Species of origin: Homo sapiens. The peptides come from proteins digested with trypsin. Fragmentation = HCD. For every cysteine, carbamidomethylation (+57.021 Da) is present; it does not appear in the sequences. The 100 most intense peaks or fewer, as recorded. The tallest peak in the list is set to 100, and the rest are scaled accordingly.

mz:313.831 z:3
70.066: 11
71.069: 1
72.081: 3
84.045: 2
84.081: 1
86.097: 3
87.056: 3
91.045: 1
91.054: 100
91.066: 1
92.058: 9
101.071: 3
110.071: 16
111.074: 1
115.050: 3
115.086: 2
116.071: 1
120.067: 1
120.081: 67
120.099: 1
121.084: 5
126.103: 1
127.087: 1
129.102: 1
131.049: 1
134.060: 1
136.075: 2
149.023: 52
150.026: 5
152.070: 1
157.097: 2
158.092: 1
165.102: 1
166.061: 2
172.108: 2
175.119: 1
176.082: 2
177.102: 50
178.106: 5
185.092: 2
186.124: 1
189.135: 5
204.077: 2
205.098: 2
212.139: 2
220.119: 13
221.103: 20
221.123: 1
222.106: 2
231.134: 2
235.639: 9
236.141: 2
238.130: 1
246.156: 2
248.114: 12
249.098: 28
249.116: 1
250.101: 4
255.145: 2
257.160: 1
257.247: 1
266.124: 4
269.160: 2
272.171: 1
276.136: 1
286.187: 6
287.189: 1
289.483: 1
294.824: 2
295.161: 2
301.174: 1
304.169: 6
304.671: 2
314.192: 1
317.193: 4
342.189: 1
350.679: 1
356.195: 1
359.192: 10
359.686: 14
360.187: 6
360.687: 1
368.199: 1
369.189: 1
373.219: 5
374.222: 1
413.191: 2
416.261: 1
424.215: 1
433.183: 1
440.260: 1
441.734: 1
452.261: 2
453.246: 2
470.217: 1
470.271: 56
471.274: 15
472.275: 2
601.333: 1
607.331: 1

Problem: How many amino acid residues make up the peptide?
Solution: The peptide has 8 residues.

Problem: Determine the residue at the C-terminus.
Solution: Arginine (R)

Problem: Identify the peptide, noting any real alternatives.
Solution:
- GFQHPSPR(me) (99%)

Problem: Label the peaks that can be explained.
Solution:
120.081,imm F
470.271,y4
177.102,a2
110.071,imm H
471.274,y4 isotope
359.686,y6-17^2+
70.066,imm P
359.192,y6-18^2+
235.639,y4^2+
360.187,y6-17^2+ isotope
286.187,y2
304.169,y5^2+
121.084,imm F isotope
178.106,a2 isotope
373.219,y3
189.135,y1
266.124,internal QH
101.071,imm Q
452.261,y4-18
236.141,y4^2+ isotope
205.098,b2
295.161,y5-18^2+
84.045,imm Q-17
269.160,y2-17
453.246,y4-17
157.097,internal PS-28
294.824,y7^3+
185.092,internal PS
413.191,internal FQH
472.275,y4 2nd isotope
172.108,y1-17
304.671,y5^2+ isotope
607.331,y5
368.199,y6^2+
374.222,y3 isotope
287.189,y2 isotope
276.136,internal FQ
111.074,imm H isotope
360.687,y6-17^2+ 2nd isotope
238.130,internal QH-28
470.217,b4
356.195,y3-17
71.069,imm P isotope
441.734,y7^2+